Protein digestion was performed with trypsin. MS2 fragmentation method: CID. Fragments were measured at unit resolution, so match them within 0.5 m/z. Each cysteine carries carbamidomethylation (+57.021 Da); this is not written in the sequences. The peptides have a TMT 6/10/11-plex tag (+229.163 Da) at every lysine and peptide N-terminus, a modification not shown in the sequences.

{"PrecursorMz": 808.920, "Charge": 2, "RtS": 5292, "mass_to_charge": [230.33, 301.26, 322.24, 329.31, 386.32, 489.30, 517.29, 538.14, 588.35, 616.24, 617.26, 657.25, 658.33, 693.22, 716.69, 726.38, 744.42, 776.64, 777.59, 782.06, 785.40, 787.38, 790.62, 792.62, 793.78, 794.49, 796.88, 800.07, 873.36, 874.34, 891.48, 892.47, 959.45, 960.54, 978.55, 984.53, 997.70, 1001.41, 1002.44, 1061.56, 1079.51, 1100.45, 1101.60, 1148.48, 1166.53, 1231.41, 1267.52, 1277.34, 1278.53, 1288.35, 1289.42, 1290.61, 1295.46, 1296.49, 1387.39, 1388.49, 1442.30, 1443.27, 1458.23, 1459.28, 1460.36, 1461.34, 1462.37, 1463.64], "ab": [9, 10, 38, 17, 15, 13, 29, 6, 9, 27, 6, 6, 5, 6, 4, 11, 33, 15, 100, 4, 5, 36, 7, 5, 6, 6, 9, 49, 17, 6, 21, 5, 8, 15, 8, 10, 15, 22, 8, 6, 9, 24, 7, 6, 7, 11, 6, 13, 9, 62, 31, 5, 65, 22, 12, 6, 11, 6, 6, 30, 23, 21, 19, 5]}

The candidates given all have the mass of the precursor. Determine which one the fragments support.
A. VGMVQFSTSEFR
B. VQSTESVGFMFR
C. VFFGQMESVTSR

A, i.e. VGMVQFSTSEFR.

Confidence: confident, 99%
Ions assigned: b10 at 1295.46; y11 at 1288.35; precursor-18^2+ at 800.07; y2 at 322.24; b5 at 744.42; y11 M+1 at 1289.42; b3 at 517.29; b4 or y10^2+ at 616.24; y9 at 1100.45; b10 M+1 at 1296.49; y8 at 1001.41; b6 at 891.48; y7 at 873.36; b1 at 329.31; b2 at 386.32; b7-18 at 960.54; a3 at 489.30; y6 or b5-18 at 726.38; y10 at 1231.41; a1 at 301.26; y8-17 at 984.53; b8 at 1079.51; a4 at 588.35; y8 M+1 at 1002.44; b7 at 978.55; b9 at 1166.53; y9 M+1 at 1101.60; y4 at 538.14; b9-18 at 1148.48; b8-18 at 1061.56; b6 M+1 at 892.47